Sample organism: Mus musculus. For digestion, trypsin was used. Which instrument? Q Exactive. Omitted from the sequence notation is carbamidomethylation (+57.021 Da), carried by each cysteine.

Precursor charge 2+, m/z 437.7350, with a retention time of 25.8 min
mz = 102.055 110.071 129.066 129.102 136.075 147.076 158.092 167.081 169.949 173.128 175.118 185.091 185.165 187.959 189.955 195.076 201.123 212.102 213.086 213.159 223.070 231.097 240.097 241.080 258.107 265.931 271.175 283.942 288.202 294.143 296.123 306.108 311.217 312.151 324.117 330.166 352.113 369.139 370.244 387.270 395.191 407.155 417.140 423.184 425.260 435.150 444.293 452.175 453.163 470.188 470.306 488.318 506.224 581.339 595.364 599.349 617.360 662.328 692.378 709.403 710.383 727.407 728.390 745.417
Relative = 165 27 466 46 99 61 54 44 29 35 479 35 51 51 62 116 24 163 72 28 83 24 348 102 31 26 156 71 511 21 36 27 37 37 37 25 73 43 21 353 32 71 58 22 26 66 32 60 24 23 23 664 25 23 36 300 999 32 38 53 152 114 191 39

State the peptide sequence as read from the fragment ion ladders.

The precursor at m/z 437.7350 with charge 2+ has a neutral mass of 873.455 Da.

y ions: C-terminus first, starting mass water plus a proton (19.018):
y1 175.118: +156.100 = R
y2 288.202: +113.084 = L/I
y3 387.270: +99.068 = V
y4 488.318: +101.048 = T
y5 617.360: +129.042 = E
y6 745.417: +128.057 = Q
Subtract the last y ion from the whole peptide (MH+): 129.05 = E

Peptide match EQETVLR; calc. mass 873.456 Da. Caveat: nothing in these steps tells L from I.

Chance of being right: 99%
Labelled peaks:
a1: 102.055
y1-NH3: 158.092
internal TV-CO: 173.128
y1: 175.118
internal VL-CO: 185.165
internal TV: 201.123
internal ET-H2O: 213.086
internal VL: 213.159
internal ET: 231.097
b2-H2O: 240.097
b2-NH3: 241.080
b2: 258.107
y2-NH3: 271.175
y2: 288.202
internal ETV: 330.166
b3-H2O: 369.139
y3-NH3: 370.244
y3: 387.270
b4-H2O: 470.188
y4-H2O: 470.306
y4: 488.318
y5-H2O: 599.349
y5: 617.360
y6-H2O: 727.407
y6-NH3: 728.390
y6: 745.417